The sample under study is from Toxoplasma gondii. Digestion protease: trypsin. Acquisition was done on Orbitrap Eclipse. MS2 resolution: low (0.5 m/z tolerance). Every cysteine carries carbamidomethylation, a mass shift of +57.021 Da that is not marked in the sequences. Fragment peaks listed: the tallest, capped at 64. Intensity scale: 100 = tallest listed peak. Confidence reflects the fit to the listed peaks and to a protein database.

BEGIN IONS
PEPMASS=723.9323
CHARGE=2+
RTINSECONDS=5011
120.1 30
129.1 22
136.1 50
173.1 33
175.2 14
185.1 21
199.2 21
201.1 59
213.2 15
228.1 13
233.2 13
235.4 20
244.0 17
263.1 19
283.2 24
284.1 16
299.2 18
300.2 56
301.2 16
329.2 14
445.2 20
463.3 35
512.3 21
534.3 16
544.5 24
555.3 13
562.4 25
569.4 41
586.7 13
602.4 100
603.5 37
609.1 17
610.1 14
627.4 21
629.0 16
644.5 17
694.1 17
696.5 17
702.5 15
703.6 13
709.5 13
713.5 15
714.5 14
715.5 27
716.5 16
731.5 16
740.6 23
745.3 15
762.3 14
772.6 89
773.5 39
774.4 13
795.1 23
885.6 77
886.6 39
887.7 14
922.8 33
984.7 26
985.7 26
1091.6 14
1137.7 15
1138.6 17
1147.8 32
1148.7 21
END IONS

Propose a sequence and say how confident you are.
SLVYVIGIPSSIAK, high, 99%

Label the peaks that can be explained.
602.4 y6, 772.6 y8, 885.6 y9, 201.1 b2, 300.2 b3, 136.1 immonium Y, 773.5 y8 isotope, 886.6 y9 isotope, 603.5 y6 isotope, 463.3 b4, 173.1 a2, 1147.8 y11, 715.5 y7, 984.7 y10, 562.4 b5, 129.1 y1-H2O, 1148.7 y11 isotope, 445.2 b4-H2O, 716.5 y7 isotope, 534.3 a5